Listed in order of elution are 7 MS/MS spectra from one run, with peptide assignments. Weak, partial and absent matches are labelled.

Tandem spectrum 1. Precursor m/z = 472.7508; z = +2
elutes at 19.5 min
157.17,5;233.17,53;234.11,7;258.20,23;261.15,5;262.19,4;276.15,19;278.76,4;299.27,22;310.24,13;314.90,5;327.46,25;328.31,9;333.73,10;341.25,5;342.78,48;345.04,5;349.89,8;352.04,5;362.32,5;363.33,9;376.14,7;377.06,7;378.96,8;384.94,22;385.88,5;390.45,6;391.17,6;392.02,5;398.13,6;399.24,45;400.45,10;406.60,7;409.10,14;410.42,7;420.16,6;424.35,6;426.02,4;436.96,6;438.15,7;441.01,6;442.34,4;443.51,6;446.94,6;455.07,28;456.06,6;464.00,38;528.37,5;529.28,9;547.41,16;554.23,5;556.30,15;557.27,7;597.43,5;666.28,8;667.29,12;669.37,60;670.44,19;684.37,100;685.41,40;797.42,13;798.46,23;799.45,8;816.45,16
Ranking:
* FIHRDEK (high)
Modified residues: none | Bond coverage: 6 of 6
Peak annotations: [(276.15, "y2"), (391.17, "y3"), (547.41, "y4"), (684.37, "y5"), (342.78, "y5 2+"), (797.42, "y6"), (399.24, "y6 2+"), (261.15, "b2"), (669.37, "b5"), (798.46, "b6"), (258.20, "y2-H2O"), (529.28, "y4-H2O"), (667.29, "y5-NH3"), (333.73, "y5-H2O 2+"), (233.17, "a2"), (464.00, "parent-H2O 2+"), (670.44, "b5 M+1"), (685.41, "y5 M+1"), (799.45, "b6 M+1")]

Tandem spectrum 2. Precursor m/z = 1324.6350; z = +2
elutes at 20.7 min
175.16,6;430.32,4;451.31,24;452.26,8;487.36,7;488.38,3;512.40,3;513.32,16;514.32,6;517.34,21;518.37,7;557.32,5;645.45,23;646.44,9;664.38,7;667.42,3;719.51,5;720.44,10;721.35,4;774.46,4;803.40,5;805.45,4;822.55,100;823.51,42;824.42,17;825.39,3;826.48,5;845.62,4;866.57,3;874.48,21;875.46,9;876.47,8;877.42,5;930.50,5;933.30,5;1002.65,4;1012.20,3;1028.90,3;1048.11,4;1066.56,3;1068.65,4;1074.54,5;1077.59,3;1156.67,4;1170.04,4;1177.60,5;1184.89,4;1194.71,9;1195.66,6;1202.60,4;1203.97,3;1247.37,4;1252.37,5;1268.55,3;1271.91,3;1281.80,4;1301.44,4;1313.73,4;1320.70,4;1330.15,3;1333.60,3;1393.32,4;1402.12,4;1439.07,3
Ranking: no confident match

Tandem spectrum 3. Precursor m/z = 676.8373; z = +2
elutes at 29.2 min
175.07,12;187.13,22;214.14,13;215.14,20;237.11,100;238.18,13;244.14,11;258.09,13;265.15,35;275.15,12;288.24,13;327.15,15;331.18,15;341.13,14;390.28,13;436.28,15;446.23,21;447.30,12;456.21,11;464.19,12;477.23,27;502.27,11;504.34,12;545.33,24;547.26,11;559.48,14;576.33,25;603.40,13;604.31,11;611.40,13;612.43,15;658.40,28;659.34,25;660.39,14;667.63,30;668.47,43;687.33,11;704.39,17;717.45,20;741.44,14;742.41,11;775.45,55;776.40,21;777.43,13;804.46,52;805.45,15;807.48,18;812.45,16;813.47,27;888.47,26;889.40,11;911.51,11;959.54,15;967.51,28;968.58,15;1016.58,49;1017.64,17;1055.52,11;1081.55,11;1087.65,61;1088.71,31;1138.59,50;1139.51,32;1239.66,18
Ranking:
* ITGNYSGDVDALK (very high)
Modified residues: none | Bond coverage: 10 of 12
Peak annotations: [(331.18, "y3"), (446.23, "y4"), (545.33, "y5"), (660.39, "y6"), (717.45, "y7"), (804.46, "y8"), (967.51, "y9"), (1081.55, "y10"), (1138.59, "y11"), (1239.66, "y12"), (215.14, "b2"), (187.13, "a2"), (244.14, "a3"), (805.45, "y8 M+1"), (968.58, "y9 M+1"), (1139.51, "y11 M+1")]

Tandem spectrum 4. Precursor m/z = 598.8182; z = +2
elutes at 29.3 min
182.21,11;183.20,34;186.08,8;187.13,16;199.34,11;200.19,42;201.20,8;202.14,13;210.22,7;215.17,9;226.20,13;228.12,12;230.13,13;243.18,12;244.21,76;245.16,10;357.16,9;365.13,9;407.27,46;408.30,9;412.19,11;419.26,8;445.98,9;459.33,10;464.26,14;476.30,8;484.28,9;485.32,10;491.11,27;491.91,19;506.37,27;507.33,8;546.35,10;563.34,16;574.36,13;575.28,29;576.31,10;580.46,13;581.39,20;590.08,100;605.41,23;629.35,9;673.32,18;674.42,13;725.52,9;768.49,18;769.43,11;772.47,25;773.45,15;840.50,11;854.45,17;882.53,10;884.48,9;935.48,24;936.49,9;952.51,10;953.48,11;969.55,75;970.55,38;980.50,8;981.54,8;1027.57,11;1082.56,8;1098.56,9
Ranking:
* QVSNYVVYPK (very high)
Modified residues: none | Bond coverage: 7 of 9
Peak annotations: [(244.21, "y2"), (407.27, "y3"), (506.37, "y4"), (605.41, "y5"), (768.49, "y6"), (882.53, "y7"), (969.55, "y8"), (485.32, "y8 2+"), (228.12, "b2"), (953.48, "b8"), (226.20, "y2-H2O"), (952.51, "y8-NH3"), (476.30, "y8-H2O 2+"), (210.22, "b2-H2O"), (412.19, "b4-NH3"), (574.36, "b5-H2O"), (575.28, "b5-NH3"), (673.32, "b6-H2O"), (772.47, "b7-H2O"), (935.48, "b8-H2O"), (200.19, "a2"), (590.08, "parent-H2O 2+"), (408.30, "y3 M+1"), (507.33, "y4 M+1"), (576.31, "b5-NH3 M+1"), (769.43, "y6 M+1"), (970.55, "y8 M+1")]

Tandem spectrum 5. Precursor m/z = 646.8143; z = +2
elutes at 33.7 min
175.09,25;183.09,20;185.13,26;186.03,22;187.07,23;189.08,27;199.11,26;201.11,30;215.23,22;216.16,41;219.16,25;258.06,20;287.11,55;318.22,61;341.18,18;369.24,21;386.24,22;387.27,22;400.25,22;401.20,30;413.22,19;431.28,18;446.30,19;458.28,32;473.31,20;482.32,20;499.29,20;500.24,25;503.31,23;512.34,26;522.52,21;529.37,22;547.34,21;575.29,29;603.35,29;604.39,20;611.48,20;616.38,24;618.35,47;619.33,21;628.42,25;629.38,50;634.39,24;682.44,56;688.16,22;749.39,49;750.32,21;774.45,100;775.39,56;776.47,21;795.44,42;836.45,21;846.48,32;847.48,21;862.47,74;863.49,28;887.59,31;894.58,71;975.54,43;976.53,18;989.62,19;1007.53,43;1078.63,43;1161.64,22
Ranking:
* MGEIIDMGVEAK (very high)
Modified residues: none | Bond coverage: 8 of 11
Peak annotations: [(446.30, "y4"), (503.31, "y5"), (634.39, "y6"), (749.39, "y7"), (862.47, "y8"), (975.54, "y9"), (1161.64, "y11"), (189.08, "b2"), (318.22, "b3"), (431.28, "b4"), (201.11, "y2-NH3"), (616.38, "y6-H2O"), (413.22, "b4-H2O"), (750.32, "y7 M+1"), (863.49, "y8 M+1"), (976.53, "y9 M+1")]

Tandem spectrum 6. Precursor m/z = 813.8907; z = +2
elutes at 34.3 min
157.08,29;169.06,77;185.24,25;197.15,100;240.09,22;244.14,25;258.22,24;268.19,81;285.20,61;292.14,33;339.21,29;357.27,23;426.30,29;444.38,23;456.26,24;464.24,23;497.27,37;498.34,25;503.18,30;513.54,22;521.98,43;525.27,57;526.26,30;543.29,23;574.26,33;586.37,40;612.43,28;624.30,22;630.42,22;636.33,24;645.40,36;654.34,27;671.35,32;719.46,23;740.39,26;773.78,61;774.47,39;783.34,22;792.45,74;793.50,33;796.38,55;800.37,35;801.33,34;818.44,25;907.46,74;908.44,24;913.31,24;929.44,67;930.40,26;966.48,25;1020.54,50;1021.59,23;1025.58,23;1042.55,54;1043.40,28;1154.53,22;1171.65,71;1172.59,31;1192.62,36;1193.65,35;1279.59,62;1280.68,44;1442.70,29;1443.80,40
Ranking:
* AIYSGDLDFAAAQER (very high)
Modified residues: none | Bond coverage: 9 of 14
Peak annotations: [(503.18, "y4"), (574.26, "y5"), (645.40, "y6"), (792.45, "y7"), (907.46, "y8"), (1020.54, "y9"), (1192.62, "y11"), (1279.59, "y12"), (1442.70, "y13"), (185.24, "b2"), (464.24, "a5"), (1025.58, "a10"), (157.08, "a2 or y1-H2O"), (793.50, "y7 M+1"), (908.44, "y8 M+1"), (1021.59, "y9 M+1"), (1280.68, "y12 M+1")]

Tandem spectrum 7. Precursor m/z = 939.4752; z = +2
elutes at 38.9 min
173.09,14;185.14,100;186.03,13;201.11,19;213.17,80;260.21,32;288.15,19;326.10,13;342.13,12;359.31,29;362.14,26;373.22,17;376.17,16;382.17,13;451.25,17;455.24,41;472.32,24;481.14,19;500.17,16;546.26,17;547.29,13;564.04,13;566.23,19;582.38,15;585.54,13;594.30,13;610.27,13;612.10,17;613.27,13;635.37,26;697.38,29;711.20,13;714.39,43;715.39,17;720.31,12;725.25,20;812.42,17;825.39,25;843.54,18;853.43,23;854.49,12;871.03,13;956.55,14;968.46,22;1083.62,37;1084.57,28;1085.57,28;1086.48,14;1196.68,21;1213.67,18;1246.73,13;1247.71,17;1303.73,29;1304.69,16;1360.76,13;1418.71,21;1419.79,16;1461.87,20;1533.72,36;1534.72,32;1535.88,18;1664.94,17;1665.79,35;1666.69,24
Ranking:
* SLSETFQEIEPEDLIK (very high)
Modified residues: none | Bond coverage: 9 of 15
Peak annotations: [(373.22, "y3"), (714.39, "y6"), (843.54, "y7"), (956.55, "y8"), (1213.67, "y10"), (1360.76, "y11"), (1461.87, "y12"), (201.11, "b2"), (288.15, "b3"), (697.38, "y6-NH3"), (825.39, "y7-H2O"), (1196.68, "y10-NH3"), (500.17, "b5-H2O"), (173.09, "a2"), (260.21, "y2 or a3"), (715.39, "y6 M+1")]

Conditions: Sample details: organism: enrichment culture (Acetobacterium wieringae and Comamonas sp.); material: cells; medium: H2/bicarbonate minimal medium; treatment: no isoprene; time: 10 days. The proteins had been digested by trypsin. The instrument in this experiment was Orbitrap Fusion Lumos; ions were fragmented by HCD. The fragment scans are low resolution (about ±0.5 m/z).